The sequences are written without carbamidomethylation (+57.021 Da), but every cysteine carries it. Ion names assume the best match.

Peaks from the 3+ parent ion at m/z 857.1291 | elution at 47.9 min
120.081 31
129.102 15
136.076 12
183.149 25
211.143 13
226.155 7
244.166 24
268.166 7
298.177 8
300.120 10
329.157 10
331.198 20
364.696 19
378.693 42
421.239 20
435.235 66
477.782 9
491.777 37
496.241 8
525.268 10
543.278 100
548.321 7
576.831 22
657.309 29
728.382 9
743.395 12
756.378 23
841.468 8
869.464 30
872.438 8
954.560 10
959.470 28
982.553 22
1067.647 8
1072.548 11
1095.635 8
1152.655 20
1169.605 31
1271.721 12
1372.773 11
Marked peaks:
244.17  y2+ +PK
331.20  y3+ +S
543.28  y5+ +PD
743.40  y7+ +SI
872.44  y8+ +E
959.47  y9+ +S
1072.55  y10+ +L
1169.61  y11+ +P
657.31  b5+
329.16  b5++
756.38  b6+ +V
378.69  b6++
869.46  b7+ +L
435.24  b7++
982.55  b8+ +L
491.78  b8++
1095.64  b9+ +L
548.32  b9++
1152.66  b10+ +G
576.83  b10++
129.10  y1-H2O+
226.16  y2-H2O+
525.27  y5-H2O+
728.38  a6+
841.47  a7+
183.15  internal PL-CO
211.14  internal PL
298.18  internal PLS
300.12  internal PDS
120.08  imm. F
136.08  imm. Y
Interpretation: AYERHVLLLGFTPLSESIPDSPK
Certainty: 0.99
Elemental formula: C118H185N29O35 | Calculated monoisotopic mass: 2568.3588 Da | Matched intensity: 87% | Cleavages seen: 14 of 22 | Measured neutral mass: 2568.365 Da

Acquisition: The sample: run type: standard. Dissociation method: HCD. The sample consists of synthetic peptides.